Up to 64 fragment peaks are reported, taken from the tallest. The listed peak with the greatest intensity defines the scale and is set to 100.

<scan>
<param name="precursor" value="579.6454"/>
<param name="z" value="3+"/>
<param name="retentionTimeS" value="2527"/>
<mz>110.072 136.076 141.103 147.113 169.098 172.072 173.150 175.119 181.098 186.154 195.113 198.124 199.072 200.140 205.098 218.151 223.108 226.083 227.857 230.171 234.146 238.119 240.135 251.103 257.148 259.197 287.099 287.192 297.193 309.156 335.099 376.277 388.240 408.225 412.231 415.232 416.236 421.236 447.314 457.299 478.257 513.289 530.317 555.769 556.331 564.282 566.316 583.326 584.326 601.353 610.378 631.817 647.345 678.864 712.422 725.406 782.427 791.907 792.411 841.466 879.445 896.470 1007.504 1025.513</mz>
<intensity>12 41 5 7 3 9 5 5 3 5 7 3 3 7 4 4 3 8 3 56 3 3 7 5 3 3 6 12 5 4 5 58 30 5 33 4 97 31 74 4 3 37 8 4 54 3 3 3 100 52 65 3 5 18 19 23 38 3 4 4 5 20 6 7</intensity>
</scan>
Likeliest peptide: GEPAK[TMT6plex]ENGDYAK[TMT6plex]
Chance of being right: 99%
Elemental formula: C70[13C]8H123N17[15N]2O25
Calculated monoisotopic mass: 1735.9147 Da
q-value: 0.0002
Annotation:
376.277 → y1
447.314 → y2
610.378 → y3
725.406 → y4
782.427 → y5
896.470 → y6
1025.513 → y7
712.422 → b5
841.466 → b6
421.236 → b6^2
478.257 → b7^2
564.282 → b9^2
879.445 → y6-NH3
1007.504 → y7-H2O
412.231 → b6-H2O^2
555.769 → b9-NH3^2
141.103 → internal PA-CO
169.098 → internal PA
172.072 → internal NG
287.099 → internal NGD
601.353 → internal K[TMT6plex]EN
136.076 → imm(Y)
230.171 → tag ion

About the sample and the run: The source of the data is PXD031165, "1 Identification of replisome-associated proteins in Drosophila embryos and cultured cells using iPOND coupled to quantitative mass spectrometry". Sample: Drosophila melanogaster. EdU pulse (about 10 min) or thymidine chase (30 min), formaldehyde fixation, click biotinylation, streptavidin capture; trypsin digestion, TMT10plex labelling, MudPIT LC-MS/MS on Exploris 480 (embryos) or Q Exactive HF (S2 cells), Proteome Discoverer search results. Sample conditions: extract: iPOND streptavidin pull-down of EdU-labelled nascent chromatin; multiplexed conditions: EdU pulse and thymidine chase replicates. Protease: trypsin. Which fragmentation method? HCD.